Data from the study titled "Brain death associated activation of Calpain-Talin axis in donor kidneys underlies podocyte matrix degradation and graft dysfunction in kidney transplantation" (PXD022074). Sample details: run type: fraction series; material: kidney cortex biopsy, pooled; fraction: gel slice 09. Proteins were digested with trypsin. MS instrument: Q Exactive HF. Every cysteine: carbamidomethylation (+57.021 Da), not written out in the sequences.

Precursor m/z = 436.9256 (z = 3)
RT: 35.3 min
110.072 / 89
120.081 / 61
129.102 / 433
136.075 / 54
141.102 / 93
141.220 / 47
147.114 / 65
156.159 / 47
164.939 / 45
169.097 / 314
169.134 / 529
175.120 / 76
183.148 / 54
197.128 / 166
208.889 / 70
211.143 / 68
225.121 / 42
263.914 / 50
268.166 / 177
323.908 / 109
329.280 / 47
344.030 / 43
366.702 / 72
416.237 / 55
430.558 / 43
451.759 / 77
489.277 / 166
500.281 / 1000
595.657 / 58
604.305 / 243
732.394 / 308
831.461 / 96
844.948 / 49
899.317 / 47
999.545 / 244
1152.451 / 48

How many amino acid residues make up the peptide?
Residues: 12.

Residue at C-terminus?
Arginine (R).

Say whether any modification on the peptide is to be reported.
None.

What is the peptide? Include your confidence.
1) LPVPAVKDTVNR, 99%

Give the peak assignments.
141.102 is internal PA-CO, 169.097 is internal PA, 169.134 is internal PV-CO, 175.120 is y1, 183.148 is a2, 197.128 is internal PV, 211.143 is b2, 268.166 is internal VPA, 366.702 is y6 2+, 416.237 is y7 2+, 451.759 is y8 2+, 489.277 is y4, 500.281 is y9 2+, 604.305 is y5, 732.394 is y6, 831.461 is y7, 999.545 is y9

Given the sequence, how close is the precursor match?
Error in ppm: -0.9 (calculated m/z 436.9260).

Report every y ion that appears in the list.
y1, y4, y5, y6, y7, y8 and y9.

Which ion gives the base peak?
m/z 500.281 is identified as y9 2+, representing the last 9 residues (PAVKDTVNR), charge 2+.